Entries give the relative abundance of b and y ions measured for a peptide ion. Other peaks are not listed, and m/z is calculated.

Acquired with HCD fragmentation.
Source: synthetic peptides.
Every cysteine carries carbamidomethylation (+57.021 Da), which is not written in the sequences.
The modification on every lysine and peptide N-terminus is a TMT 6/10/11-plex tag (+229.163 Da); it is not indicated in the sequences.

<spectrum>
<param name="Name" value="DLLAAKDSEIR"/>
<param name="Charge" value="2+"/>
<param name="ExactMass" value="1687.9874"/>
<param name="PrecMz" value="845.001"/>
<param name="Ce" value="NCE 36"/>
<msms>
<Peak mz="175.1190" intensity="37" label="y1"/>
<Peak mz="288.2030" intensity="68" label="y2"/>
<Peak mz="345.1971" intensity="58" label="b1"/>
<Peak mz="458.2812" intensity="32" label="b2"/>
<Peak mz="504.2776" intensity="100" label="y4"/>
<Peak mz="571.3653" intensity="32" label="b3"/>
<Peak mz="593.3658" intensity="16" label="b7++"/>
<Peak mz="616.3640" intensity="5" label="y9++"/>
<Peak mz="619.3046" intensity="11" label="y5"/>
<Peak mz="642.4024" intensity="16" label="b4"/>
<Peak mz="672.9061" intensity="74" label="y10++"/>
<Peak mz="701.4031" intensity="21" label="b9++"/>
<Peak mz="713.4395" intensity="5" label="b5"/>
<Peak mz="757.9451" intensity="16" label="b10++"/>
<Peak mz="976.5625" intensity="5" label="y6"/>
<Peak mz="1047.5996" intensity="11" label="y7"/>
<Peak mz="1118.6367" intensity="21" label="y8"/>
<Peak mz="1185.7244" intensity="37" label="b7"/>
<Peak mz="1231.7208" intensity="11" label="y9"/>
<Peak mz="1344.8048" intensity="11" label="y10"/>
<Peak mz="1401.7990" intensity="11" label="b9"/>
</msms>
</spectrum>

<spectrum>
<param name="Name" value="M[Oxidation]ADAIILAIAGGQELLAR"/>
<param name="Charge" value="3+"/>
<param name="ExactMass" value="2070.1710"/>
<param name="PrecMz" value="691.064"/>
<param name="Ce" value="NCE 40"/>
<msms>
<Peak mz="175.1190" intensity="21" label="y1"/>
<Peak mz="246.1561" intensity="7" label="y2"/>
<Peak mz="359.2401" intensity="7" label="y3"/>
<Peak mz="472.3242" intensity="11" label="y4"/>
<Peak mz="563.2697" intensity="10" label="b3"/>
<Peak mz="601.3668" intensity="4" label="y5"/>
<Peak mz="634.3068" intensity="42" label="b4"/>
<Peak mz="729.4254" intensity="3" label="y6"/>
<Peak mz="747.3909" intensity="100" label="b5"/>
<Peak mz="786.4468" intensity="9" label="y7"/>
<Peak mz="843.4683" intensity="56" label="y8"/>
<Peak mz="860.4749" intensity="67" label="b6"/>
<Peak mz="914.5054" intensity="37" label="y9"/>
<Peak mz="973.5590" intensity="7" label="b7"/>
<Peak mz="1027.5895" intensity="17" label="y10"/>
<Peak mz="1044.5961" intensity="7" label="b8"/>
<Peak mz="1098.6266" intensity="10" label="y11"/>
<Peak mz="1211.7107" intensity="3" label="y12"/>
</msms>
</spectrum>

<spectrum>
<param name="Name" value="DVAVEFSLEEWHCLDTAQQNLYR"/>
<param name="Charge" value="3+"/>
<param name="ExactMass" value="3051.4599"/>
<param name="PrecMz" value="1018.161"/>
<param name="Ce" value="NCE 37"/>
<msms>
<Peak mz="175.1190" intensity="44" label="y1"/>
<Peak mz="338.1823" intensity="11" label="y2"/>
<Peak mz="345.1971" intensity="37" label="b1"/>
<Peak mz="444.2656" intensity="31" label="b2"/>
<Peak mz="451.2664" intensity="7" label="y3"/>
<Peak mz="515.3027" intensity="50" label="b3"/>
<Peak mz="565.3093" intensity="11" label="y4"/>
<Peak mz="614.3711" intensity="74" label="b4"/>
<Peak mz="693.3679" intensity="15" label="y5"/>
<Peak mz="743.4137" intensity="100" label="b5"/>
<Peak mz="759.8596" intensity="22" label="y12++"/>
<Peak mz="821.4265" intensity="18" label="y6"/>
<Peak mz="836.4144" intensity="8" label="b12++"/>
<Peak mz="890.4821" intensity="35" label="b6"/>
<Peak mz="892.4636" intensity="31" label="y7"/>
<Peak mz="916.4297" intensity="8" label="b13++"/>
<Peak mz="977.5141" intensity="49" label="b7"/>
<Peak mz="993.5112" intensity="56" label="y8"/>
<Peak mz="1090.5981" intensity="15" label="b8"/>
<Peak mz="1108.5382" intensity="31" label="y9"/>
<Peak mz="1219.6407" intensity="24" label="b9"/>
<Peak mz="1221.6222" intensity="35" label="y10"/>
<Peak mz="1348.6833" intensity="39" label="b10"/>
<Peak mz="1381.6528" intensity="40" label="y11"/>
<Peak mz="1518.7118" intensity="10" label="y12"/>
</msms>
</spectrum>

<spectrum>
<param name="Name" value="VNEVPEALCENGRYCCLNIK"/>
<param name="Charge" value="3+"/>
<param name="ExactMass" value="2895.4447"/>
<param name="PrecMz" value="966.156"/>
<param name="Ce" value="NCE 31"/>
<msms>
<Peak mz="329.2386" intensity="25" label="b1"/>
<Peak mz="376.2757" intensity="50" label="y1"/>
<Peak mz="572.3242" intensity="50" label="b3"/>
<Peak mz="671.3926" intensity="75" label="b4"/>
<Peak mz="1113.5370" intensity="100" label="y16++"/>
<Peak mz="1284.6140" intensity="25" label="y19++"/>
<Peak mz="1370.6824" intensity="100" label="b10"/>
</msms>
</spectrum>

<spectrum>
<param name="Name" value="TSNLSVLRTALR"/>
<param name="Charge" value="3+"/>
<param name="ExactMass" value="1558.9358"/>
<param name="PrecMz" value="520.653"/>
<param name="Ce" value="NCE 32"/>
<msms>
<Peak mz="175.1190" intensity="70" label="y1"/>
<Peak mz="460.2878" intensity="20" label="y4"/>
<Peak mz="532.2928" intensity="60" label="b3"/>
<Peak mz="550.8349" intensity="20" label="b8++"/>
<Peak mz="615.3699" intensity="20" label="y11++"/>
<Peak mz="636.8773" intensity="50" label="b10++"/>
<Peak mz="645.3769" intensity="20" label="b4"/>
<Peak mz="693.4193" intensity="100" label="b11++"/>
<Peak mz="732.4089" intensity="30" label="b5"/>
<Peak mz="831.4774" intensity="20" label="b6"/>
</msms>
</spectrum>